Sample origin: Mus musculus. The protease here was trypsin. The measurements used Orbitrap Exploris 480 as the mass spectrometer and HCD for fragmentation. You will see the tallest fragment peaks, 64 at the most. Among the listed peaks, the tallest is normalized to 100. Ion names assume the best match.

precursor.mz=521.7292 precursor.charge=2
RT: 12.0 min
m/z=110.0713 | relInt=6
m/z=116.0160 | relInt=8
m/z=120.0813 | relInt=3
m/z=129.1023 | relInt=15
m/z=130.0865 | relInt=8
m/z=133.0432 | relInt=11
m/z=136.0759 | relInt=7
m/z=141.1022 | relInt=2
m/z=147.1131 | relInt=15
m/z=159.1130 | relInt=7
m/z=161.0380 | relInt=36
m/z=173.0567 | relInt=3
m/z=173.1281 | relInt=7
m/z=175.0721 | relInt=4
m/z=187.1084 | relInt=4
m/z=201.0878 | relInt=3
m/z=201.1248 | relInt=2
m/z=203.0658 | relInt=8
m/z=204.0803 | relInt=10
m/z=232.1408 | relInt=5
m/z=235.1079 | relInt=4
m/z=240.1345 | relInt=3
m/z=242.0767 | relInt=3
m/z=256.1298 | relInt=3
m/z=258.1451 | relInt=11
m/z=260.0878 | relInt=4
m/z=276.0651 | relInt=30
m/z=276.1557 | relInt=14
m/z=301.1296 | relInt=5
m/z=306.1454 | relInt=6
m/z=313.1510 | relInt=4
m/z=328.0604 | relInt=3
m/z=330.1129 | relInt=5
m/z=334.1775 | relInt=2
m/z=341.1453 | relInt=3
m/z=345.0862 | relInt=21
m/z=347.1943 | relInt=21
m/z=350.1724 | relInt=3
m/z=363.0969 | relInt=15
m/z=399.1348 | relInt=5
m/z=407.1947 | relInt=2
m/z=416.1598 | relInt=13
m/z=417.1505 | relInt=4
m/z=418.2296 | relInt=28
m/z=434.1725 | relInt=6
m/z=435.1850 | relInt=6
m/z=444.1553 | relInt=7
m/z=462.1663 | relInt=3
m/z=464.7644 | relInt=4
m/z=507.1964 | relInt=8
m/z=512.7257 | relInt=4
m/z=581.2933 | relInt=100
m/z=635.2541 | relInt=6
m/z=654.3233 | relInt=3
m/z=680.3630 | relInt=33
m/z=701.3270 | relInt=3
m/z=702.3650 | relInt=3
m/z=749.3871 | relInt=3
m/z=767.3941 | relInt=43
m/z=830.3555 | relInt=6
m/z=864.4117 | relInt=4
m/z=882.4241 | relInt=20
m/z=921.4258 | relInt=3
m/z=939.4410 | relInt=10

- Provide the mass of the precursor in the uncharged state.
  Result 1041.444 Da; calc: (m/z − 1.00728) × 2.

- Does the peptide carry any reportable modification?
  Negative.

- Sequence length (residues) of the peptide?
  Peptide length = 10 residues.

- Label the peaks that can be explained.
  y1 (147.1131), y2 (276.1557), y3 (347.1943), y4 (418.2296), y5 (581.2933), y6 (680.3630), y7 (767.3941), y8 (882.4241), y9 (939.4410), b2 (161.0380), b3 (276.0651), b4 (363.0969), b5 (462.1663), y1-H2O (129.1023), y1-NH3 (130.0865), y2-H2O (258.1451), y7-H2O (749.3871), y8-H2O (864.4117), y9-H2O (921.4258), b4-H2O (345.0862), b5-H2O (444.1553), a2 (133.0432), a5 (434.1725), precursor-H2O^2 (512.7257), internal-SV-CO (159.1130), internal-GD (173.0567), internal-DS-CO (175.0721), internal-SV (187.1084), internal-AE (201.0878), internal-DS (203.0658), internal-YA (235.1079), internal-GDS-H2O (242.0767), internal-GDS (260.0878), internal-YAA (306.1454), internal-VYA (334.1775), internal-SVY (350.1724), internal-YAAE (435.1850), immonium Y (136.0759)

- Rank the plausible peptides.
  CGDSVYAAEK
Assignment confidence: 99%
Next best: nothing close

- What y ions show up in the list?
  y1, y2, y3, y4, y5, y6, y7, y8 and y9.